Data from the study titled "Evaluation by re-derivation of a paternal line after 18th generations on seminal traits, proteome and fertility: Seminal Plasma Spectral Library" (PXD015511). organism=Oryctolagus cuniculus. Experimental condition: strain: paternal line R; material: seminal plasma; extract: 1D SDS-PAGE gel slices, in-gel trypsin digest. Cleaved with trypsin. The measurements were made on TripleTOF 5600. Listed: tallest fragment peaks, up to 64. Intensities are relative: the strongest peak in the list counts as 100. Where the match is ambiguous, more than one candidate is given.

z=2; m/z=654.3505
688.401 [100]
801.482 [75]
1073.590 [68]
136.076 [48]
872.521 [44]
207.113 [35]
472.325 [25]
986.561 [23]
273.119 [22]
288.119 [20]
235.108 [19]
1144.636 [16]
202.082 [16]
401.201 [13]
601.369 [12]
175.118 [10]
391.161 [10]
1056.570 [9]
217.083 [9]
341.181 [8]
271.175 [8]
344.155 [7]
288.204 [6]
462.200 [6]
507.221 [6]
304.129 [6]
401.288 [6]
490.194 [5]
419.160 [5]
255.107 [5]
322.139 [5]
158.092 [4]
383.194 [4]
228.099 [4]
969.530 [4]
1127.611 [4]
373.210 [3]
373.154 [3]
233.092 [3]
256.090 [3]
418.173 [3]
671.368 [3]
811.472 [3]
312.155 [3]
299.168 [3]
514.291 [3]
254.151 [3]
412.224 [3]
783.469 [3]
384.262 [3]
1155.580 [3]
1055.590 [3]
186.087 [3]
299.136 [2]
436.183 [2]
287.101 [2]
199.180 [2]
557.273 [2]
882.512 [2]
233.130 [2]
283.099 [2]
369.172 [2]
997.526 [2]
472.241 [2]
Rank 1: YASNAISEALIR (near certain)
Elemental formula: C57H94N16O19
Error: -1.3 ppm
Intensity explained: 88%
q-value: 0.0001
Protein match: Aspartyl aminopeptidase (DNPEP, G1T3E6)
Taxon: Oryctolagus cuniculus
Neutral mass: 1306.686 Da
Order not fixed by the main ion series: none
Peak identities: y6 = 688.401 | y7 = 801.482 | y10 = 1073.590 | Imm-Y = 136.076 | y8 = 872.521 | a2 = 207.113 | y4 = 472.325 | y9 = 986.561 | int ASN = 273.119 | int SEA = 288.119 | b2 = 235.108 | y11 = 1144.636 | int SN = 202.082 | int AISE = 401.201 | y5 = 601.369 | y1 = 175.118 | y10-NH3 = 1056.570 | int SE = 217.083 | y2-NH3 = 271.175 | int ASNA = 344.155 | y2 = 288.204 | b5 = 507.221 | b3-H2O = 304.129 | y3 = 401.288 | b5-NH3 = 490.194 | b4-NH3 = 419.160 | int ASN-H2O = 255.107 | b3 = 322.139 | y1-NH3 = 158.092 | y9-NH3 = 969.530 | y11-NH3 = 1127.611 | b4-H2O = 418.173 | y6-NH3 = 671.368 | y7-H2O = 783.469 | y3-NH3 = 384.262 | y10-H2O = 1055.590 | int NA = 186.087 | b4 = 436.183